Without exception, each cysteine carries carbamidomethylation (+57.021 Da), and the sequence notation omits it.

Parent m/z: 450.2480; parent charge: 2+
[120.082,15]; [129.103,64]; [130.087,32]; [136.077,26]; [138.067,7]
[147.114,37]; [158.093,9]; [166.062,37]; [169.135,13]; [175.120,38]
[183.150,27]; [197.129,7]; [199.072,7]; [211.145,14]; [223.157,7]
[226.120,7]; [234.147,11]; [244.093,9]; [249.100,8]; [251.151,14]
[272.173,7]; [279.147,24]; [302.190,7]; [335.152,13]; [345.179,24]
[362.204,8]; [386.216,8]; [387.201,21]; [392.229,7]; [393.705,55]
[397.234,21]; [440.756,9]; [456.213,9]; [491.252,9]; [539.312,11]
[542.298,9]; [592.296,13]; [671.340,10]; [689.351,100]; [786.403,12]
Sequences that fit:
#1 LPPTEQSK (99%)
Mods: none; Mass error: +6.1 ppm; Intensity explained: 55%; Bond coverage: 7 of 7; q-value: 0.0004; Order not fixed by the main ion series: none
Matched peaks:
- y1-H2O, 129.103
- y1-NH3, 130.087
- y1, 147.114
- a2, 183.150
- b2, 211.145
- y2, 234.147
- y6²⁺, 345.179
- y3, 362.204
- y7²⁺, 393.705
- internal PTEQ, 456.213
- y4, 491.252
- y5, 592.296
- y6-H2O, 671.340
- y6, 689.351
- y7, 786.403

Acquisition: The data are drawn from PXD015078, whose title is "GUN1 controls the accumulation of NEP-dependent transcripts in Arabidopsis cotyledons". The origin of the sample is Arabidopsis thaliana. Digestion of the proteins employed trypsin. Measured on Q Exactive.